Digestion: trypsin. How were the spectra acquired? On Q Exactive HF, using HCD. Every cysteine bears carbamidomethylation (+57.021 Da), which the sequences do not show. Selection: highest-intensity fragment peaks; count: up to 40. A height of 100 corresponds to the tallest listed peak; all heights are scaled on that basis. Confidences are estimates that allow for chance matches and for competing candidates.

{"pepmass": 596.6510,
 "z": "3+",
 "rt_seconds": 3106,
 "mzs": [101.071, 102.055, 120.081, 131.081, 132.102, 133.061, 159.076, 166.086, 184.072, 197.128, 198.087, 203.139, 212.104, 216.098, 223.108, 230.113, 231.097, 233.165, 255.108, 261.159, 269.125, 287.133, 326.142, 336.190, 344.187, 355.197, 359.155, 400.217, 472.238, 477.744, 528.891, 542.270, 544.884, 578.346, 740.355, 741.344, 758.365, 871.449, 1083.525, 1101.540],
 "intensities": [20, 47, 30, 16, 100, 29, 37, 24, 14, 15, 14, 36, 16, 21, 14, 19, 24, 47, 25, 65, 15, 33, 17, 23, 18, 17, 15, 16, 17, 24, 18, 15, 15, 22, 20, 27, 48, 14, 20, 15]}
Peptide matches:
- QSAITQEITEIVGGASAL [very likely]
Modified residues: none | Elemental formula: C76H130N20O29 | Calculated monoisotopic mass: 1786.9313 Da | Bonds covered: 8 of 17 | Observed mass: 1786.931 Da | Residues whose order the peaks leave open: Q1-S2, T5-E7, T9-E10, I11-S16
Peak labels: 101.071 = a1, 102.055 = Imm-E, 132.102 = y1, 198.087 = b2-H2O, 203.139 = y2, 212.104 = internal ASA-H2O, 216.098 = b2, 230.113 = internal ASA, 269.125 = b3-H2O, 287.133 = b3, 359.155 = internal TQE, 400.217 = b4, 472.238 = internal ITQE, 740.355 = b7-H2O, 741.344 = b7-NH3, 758.365 = b7, 871.449 = b8, 1083.525 = b10-H2O, 1101.540 = b10